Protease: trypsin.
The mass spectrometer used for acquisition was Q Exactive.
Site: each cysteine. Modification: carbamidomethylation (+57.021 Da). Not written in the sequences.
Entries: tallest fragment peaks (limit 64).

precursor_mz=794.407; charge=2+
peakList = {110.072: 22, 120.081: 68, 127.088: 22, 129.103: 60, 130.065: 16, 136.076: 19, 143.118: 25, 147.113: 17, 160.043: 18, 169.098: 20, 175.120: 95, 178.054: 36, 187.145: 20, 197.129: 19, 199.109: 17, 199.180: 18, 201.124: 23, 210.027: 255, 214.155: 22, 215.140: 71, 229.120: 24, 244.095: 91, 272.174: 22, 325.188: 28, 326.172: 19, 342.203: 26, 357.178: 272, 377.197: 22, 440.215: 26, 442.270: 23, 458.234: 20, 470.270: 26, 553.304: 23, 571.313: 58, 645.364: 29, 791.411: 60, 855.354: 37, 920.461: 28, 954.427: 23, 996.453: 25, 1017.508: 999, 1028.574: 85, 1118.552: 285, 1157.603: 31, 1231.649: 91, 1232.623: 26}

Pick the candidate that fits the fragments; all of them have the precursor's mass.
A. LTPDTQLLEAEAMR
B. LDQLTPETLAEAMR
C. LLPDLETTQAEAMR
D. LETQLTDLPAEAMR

B, that is, LDQLTPETLAEAMR. b and y ions matched in the spectrum: 3 for A, 11 for B, 2 for C and 2 for D.

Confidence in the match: secure
Peak assignments: 175.120 -> y1; 377.197 -> y3; 791.411 -> y7; 920.461 -> y8; 1017.508 -> y9; 1118.552 -> y10; 1231.649 -> y11; 229.120 -> b2; 357.178 -> b3; 470.270 -> b4; 571.313 -> b5; 553.304 -> b5-H2O; 201.124 -> a2; 442.270 -> a4; 187.145 -> LT-CO internal; 197.129 -> LT-H2O internal; 199.109 -> TP internal; 215.140 -> LT internal; 244.095 -> DQ internal